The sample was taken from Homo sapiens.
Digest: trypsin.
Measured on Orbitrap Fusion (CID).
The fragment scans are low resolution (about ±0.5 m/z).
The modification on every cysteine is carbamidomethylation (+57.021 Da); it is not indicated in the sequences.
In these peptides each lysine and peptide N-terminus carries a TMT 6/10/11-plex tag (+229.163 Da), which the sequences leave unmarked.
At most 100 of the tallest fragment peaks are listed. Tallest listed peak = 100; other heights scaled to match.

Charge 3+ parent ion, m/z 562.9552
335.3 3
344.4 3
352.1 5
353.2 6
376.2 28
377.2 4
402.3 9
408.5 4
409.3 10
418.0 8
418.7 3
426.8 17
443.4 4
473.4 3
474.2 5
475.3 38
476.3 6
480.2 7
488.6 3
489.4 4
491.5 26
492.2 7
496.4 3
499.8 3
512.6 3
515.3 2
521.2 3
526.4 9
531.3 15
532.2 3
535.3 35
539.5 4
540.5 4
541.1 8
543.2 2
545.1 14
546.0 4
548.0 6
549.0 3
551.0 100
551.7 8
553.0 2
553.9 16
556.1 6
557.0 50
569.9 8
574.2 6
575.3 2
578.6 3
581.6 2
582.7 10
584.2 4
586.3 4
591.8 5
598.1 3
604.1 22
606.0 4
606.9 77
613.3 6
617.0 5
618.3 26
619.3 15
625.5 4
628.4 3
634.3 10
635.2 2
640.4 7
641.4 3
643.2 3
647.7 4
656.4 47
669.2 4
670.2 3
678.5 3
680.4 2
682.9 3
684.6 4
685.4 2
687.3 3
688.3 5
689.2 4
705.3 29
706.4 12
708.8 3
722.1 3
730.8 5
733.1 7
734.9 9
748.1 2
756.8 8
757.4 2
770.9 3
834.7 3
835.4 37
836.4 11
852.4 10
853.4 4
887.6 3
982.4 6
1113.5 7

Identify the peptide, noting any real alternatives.
FLESEFSSENLR
Match confidence: almost certain

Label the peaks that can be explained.
557.0	prec-H2O 3+
835.4	b5
705.3	y6
491.5	y8 2+
618.3	y5
426.8	y7 2+
531.3	y4
836.4	b5 iso1
634.3	b9-H2O 2+
852.4	y7
402.3	y3
526.4	b7-H2O 2+ or y9-NH3 2+
982.4	b6
853.4	y7 iso1
532.2	y4 iso1

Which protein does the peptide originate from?
Regulator of G-protein signaling 6 (RGS6, P49758), residues 353 to 364; the same sequence is also encoded elsewhere (other genes: 1).